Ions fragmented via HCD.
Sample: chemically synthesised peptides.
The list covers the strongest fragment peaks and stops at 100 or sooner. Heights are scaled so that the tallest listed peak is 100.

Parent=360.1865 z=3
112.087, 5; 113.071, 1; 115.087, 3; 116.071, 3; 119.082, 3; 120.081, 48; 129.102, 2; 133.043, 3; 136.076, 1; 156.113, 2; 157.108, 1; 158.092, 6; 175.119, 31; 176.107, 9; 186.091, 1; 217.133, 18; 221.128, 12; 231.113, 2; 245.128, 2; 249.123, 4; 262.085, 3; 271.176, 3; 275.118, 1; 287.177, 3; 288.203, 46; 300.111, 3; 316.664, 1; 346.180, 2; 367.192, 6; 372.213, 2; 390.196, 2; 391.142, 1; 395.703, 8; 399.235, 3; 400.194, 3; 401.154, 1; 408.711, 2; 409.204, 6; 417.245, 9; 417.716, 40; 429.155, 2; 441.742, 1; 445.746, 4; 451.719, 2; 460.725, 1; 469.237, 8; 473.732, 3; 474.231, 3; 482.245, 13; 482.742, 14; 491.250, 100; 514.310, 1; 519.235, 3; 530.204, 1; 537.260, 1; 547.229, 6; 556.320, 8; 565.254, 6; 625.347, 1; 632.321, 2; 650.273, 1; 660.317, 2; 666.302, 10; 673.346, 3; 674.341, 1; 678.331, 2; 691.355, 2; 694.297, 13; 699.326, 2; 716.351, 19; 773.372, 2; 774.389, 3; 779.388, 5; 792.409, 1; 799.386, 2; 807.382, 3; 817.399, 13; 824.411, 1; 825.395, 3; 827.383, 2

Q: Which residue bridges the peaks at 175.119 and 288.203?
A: For a gap of 113.084, the match is leucine or isoleucine (L/I), with residue mass 113.084.

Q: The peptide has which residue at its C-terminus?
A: Residue: arginine (R).

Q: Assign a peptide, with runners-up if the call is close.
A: PFTC[+57.0215]REIR, confident, 99%

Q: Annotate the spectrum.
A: Imm-R-NH3 (112.087), Imm-F (120.081), Imm-C(cam) (133.043), y1-H2O (157.108), y1-NH3 (158.092), y1 (175.119), a2 (217.133), internal FT-CO (221.128), internal FT-H2O (231.113), b2 (245.128), internal FT (249.123), internal TC[+57.0215] (262.085), y2-NH3 (271.176), y4^2 (287.177), y2 (288.203), b3 (346.180), y5^2 (367.192), y3-H2O (399.235), y6-H2O^2 (408.711), y6-NH3^2 (409.204), y3 (417.245), y6^2 (417.716), y7-H2O^2 (482.245), y7-NH3^2 (482.742), y7^2 (491.250), internal TC[+57.0215]RE (547.229), y4-NH3 (556.320), internal FTC[+57.0215]R (565.254), y5-NH3 (716.351), y6-NH3 (817.399)

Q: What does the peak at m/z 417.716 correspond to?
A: The ion at m/z 417.716 is y6^2, corresponding to the last 6 residues (TCREIR), charge 2+.